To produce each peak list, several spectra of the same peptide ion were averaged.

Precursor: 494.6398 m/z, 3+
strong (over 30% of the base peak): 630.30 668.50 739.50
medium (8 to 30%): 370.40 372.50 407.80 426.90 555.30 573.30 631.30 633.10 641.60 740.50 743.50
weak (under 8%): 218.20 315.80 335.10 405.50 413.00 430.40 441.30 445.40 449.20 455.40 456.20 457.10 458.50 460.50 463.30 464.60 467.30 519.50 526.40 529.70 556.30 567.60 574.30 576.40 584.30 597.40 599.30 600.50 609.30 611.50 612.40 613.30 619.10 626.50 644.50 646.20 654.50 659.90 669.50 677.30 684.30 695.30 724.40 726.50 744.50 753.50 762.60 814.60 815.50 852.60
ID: KVVDILALGQNIAK
Match confidence: almost certain
Modified residues: none
Chemical formula: C67H120N18O19
Explained intensity: 71%
Backbone bonds with an ion: 7 of 13
Protein: UvrABC system protein B (uvrB, P0A8F8)
Position in protein: 592-605
Peak identities: {"630.30": "y6", "739.50": "b7", "668.50": "b6 or b13²⁺", "426.90": "b8²⁺", "631.30": "y6 isotope", "370.40": "b7²⁺", "372.50": "y7²⁺", "633.10": "b12²⁺", "740.50": "b7 isotope", "555.30": "b5", "743.50": "y7", "573.30": "y5", "407.80": "y8²⁺", "814.60": "y8", "744.50": "y7 isotope", "852.60": "b8", "445.40": "y4", "815.50": "y8 isotope", "218.20": "y2", "574.30": "y5 isotope"}

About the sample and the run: Sample species: Escherichia coli. Method used for fragmentation: CID. The fragment scans are low resolution (about ±0.5 m/z).